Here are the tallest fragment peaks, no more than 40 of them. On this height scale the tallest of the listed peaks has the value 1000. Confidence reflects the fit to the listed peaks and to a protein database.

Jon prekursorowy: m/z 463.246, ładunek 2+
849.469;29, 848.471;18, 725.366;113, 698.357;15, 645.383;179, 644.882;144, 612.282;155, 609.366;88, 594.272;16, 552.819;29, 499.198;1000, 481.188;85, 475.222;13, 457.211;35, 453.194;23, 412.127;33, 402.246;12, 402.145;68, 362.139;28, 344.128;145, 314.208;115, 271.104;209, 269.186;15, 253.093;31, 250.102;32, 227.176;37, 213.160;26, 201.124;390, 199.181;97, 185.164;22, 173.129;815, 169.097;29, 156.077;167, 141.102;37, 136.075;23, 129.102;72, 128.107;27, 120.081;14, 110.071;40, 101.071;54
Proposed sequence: TVIIPMDH
Estimated probability: 99%
Elemental formula: C41H68N10O12S
Calculated mass: 924.4739 Da
Intensity explained: 80%
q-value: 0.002
Measured neutral mass: 924.477 Da
Labelled peaks:
m/z 156.08: y1
m/z 271.10: y2
m/z 402.15: y3
m/z 499.20: y4
m/z 250.10: y4²⁺
m/z 612.28: y5
m/z 725.37: y6
m/z 201.12: b2
m/z 314.21: b3
m/z 253.09: y2-H2O
m/z 481.19: y4-H2O
m/z 594.27: y5-H2O
m/z 173.13: a2
m/z 185.16: internal-VI-CO
m/z 199.18: internal-II-CO
m/z 213.16: internal-VI
m/z 227.18: internal-II
m/z 344.13: internal-PMD
m/z 457.21: internal-IPMD
m/z 110.07: immonium H

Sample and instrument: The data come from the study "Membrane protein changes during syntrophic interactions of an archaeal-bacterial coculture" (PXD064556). Organisms in this study: Nitratidesulfovibrio vulgaris str. Hildenborough and Methanococcus maripaludis S2. Experimental condition: treatment: monoculture; material: whole cells; medium: CCMA medium, anaerobic, 37 °C; time: stationary phase. The digest was prepared with trypsin. Instrument: Orbitrap Exploris 480 (fragmentation by HCD).